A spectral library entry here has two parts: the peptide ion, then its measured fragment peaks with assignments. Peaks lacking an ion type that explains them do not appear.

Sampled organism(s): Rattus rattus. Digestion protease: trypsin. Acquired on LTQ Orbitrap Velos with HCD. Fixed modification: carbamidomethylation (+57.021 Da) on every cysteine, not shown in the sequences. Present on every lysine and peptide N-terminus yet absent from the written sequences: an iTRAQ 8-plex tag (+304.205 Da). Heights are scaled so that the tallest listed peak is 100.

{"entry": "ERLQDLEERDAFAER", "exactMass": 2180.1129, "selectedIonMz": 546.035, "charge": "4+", "peak_list": [[473.765, 100.0, "b5²⁺"], [175.119, 66.4, "y1"], [497.241, 56.5, "y8²⁺"], [618.304, 42.3, "y10²⁺"], [594.829, 34.0, "b7²⁺"], [593.303, 32.4, "y5"], [375.198, 22.2, "y3"], [573.328, 21.3, "b2-NH3"], [708.330, 20.6, "y6"], [522.267, 20.6, "y4"], [432.720, 20.5, "y7²⁺"], [434.252, 19.3, "b1"], [102.055, 16.7, "Imm-E"], [158.092, 13.2, "y1-NH3"], [731.337, 13.1, "y12-NH3²⁺"], [675.817, 12.8, "y11²⁺"], [112.087, 12.5, "Imm-R-NH3"], [626.659, 12.5, "b13³⁺"], [602.980, 12.3, "b12³⁺"], [786.405, 11.7, "b10-NH3²⁺"], [669.674, 10.9, "b14³⁺"], [295.680, 10.9, "b2²⁺"], [659.350, 10.5, "b8²⁺"], [796.390, 10.1, "y13²⁺"], [690.321, 8.4, "y6-H2O"], [946.528, 7.7, "b5"], [739.848, 7.6, "y12²⁺"], [416.251, 7.0, "b4²⁺"], [553.960, 7.0, "b11³⁺"], [304.162, 6.7, "y2"], [686.409, 6.5, "b3-NH3"], [561.761, 5.3, "y9²⁺"], [583.299, 5.3, "y14³⁺"], [976.450, 5.1, "y8-NH3"], [358.173, 5.1, "y3-NH3"], [287.134, 5.0, "y2-NH3"], [488.232, 4.6, "y8-H2O²⁺"], [691.313, 4.4, "y6-H2O M+1"], [424.205, 4.0, "y7-NH3²⁺"], [847.408, 3.8, "y7-NH3"], [201.087, 3.7, "AE internal"], [101.071, 3.6, "Imm-Q"], [219.112, 3.6, "AF internal"], [491.935, 3.4, "b9³⁺"], [513.279, 3.2, "RLQD internal"], [821.917, 3.1, "b11-NH3²⁺"], [244.093, 3.0, "QD internal"]]}
ID confidence: secure, 99%

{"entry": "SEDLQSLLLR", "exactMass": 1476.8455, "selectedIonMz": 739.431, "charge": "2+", "peak_list": [[175.119, 100.0, "y1"], [636.310, 81.7, "b3"], [329.182, 30.4, "LQS internal"], [158.092, 29.2, "y1-NH3"], [311.171, 27.8, "LQS-H2O internal"], [271.176, 22.2, "y2-NH3"], [101.071, 16.5, "Imm-Q"], [288.203, 14.4, "y2"], [392.242, 13.8, "b1"], [112.087, 11.8, "Imm-R-NH3"], [749.391, 11.7, "b4"], [842.544, 10.4, "y7"], [521.285, 9.5, "b2"], [357.177, 9.5, "DLQ internal"], [314.208, 8.9, "SLL internal"], [618.301, 7.6, "b3-H2O"], [384.259, 7.1, "y3-NH3"], [305.209, 7.0, "tag ion"], [102.055, 7.0, "Imm-E"], [401.288, 7.0, "y3"], [514.370, 5.8, "y4"], [493.289, 5.4, "a2"], [877.450, 5.2, "b5"], [601.404, 5.2, "y5"], [444.205, 4.5, "DLQS internal"], [946.473, 4.1, "b6-H2O"], [729.451, 3.9, "y6"]]}
ID confidence: secure, 99%

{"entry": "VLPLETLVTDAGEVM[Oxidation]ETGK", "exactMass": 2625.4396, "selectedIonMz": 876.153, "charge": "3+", "peak_list": [[517.362, 100.0, "b2"], [404.279, 84.7, "b1"], [939.581, 31.5, "b6-H2O"], [856.542, 22.3, "b5"], [957.590, 21.2, "b6"], [609.384, 19.5, "y3"], [508.338, 18.8, "y2"], [727.498, 17.6, "b4"], [340.187, 15.1, "PLE internal"], [211.144, 11.2, "LP internal"], [305.210, 10.9, "tag ion"], [376.283, 10.4, "a1"], [821.464, 10.3, "y5-CH4SO"], [451.316, 9.9, "y1"], [187.071, 9.7, "DA internal"], [1070.674, 9.7, "b7"], [217.082, 9.0, "TD internal"], [213.087, 8.3, "ET-H2O internal"], [489.367, 8.1, "a2"], [738.426, 7.6, "y4"], [183.149, 7.2, "LP-CO internal"], [441.235, 6.6, "PLET internal"], [277.085, 6.3, "M[Oxidation]E internal"], [183.113, 5.3, "VT-H2O internal"], [102.055, 5.3, "Imm-E"], [720.417, 5.2, "y4-H2O"], [920.529, 5.0, "y6-CH4SO"], [247.110, 4.8, "VM[Oxidation] internal"], [187.144, 4.4, "TL-CO internal"], [258.108, 4.4, "AGE internal"], [1052.659, 4.3, "b7-H2O"], [259.074, 4.0, "M[Oxidation]E-H2O internal"], [554.316, 3.8, "PLETL internal"], [1169.742, 3.7, "b8"], [885.468, 3.5, "y5"], [201.124, 3.5, "VT internal"], [286.139, 3.4, "GEV internal"], [699.504, 3.4, "a4"], [215.139, 3.3, "TL internal"], [1106.608, 3.0, "y8-CH4SO"], [159.076, 2.8, "TG internal"], [288.120, 2.7, "TDA internal"], [614.414, 2.6, "b3"], [270.108, 2.5, "TDA-H2O internal"], [244.092, 2.4, "DAG internal"], [129.066, 2.4, "AG internal"], [249.090, 2.2, "M[Oxidation]E-CO internal"], [358.144, 2.1, "EVM[Oxidation]-H2O internal"], [376.153, 2.0, "EVM[Oxidation] internal"], [231.097, 1.9, "ET internal"], [828.550, 1.8, "a5"], [189.087, 1.8, "TD-CO internal"]]}
ID confidence: secure, 99%

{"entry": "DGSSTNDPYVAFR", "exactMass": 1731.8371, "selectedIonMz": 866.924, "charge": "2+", "peak_list": [[175.119, 100.0, "y1"], [360.192, 73.4, "PYV internal"], [420.236, 62.3, "b1"], [136.076, 55.3, "Imm-Y"], [752.409, 54.4, "y6"], [158.092, 46.6, "y1-NH3"], [305.161, 40.7, "y2-NH3"], [431.230, 26.6, "PYVA internal"], [376.198, 16.5, "y3-NH3"], [112.087, 16.2, "Imm-R-NH3"], [322.188, 15.9, "y2"], [393.224, 15.4, "y3"], [477.259, 13.2, "b2"], [564.291, 10.1, "b3"], [334.176, 9.6, "YVA internal"], [376.152, 9.5, "DPY internal"], [981.438, 8.5, "b7"], [633.313, 7.8, "b4-H2O"], [331.125, 7.4, "TND internal"], [536.292, 6.9, "a3"], [546.280, 6.5, "b3-H2O"], [475.267, 6.4, "y4-NH3"], [418.157, 6.2, "STND internal"], [651.318, 6.1, "b4"], [313.117, 5.8, "TND-H2O internal"], [735.388, 5.7, "y6-NH3"], [492.291, 5.0, "y4"], [327.129, 4.8, "NDP internal"], [157.107, 4.6, "y1-H2O"], [655.357, 4.4, "y5"], [623.334, 4.0, "a4"]]}
ID confidence: secure, 99%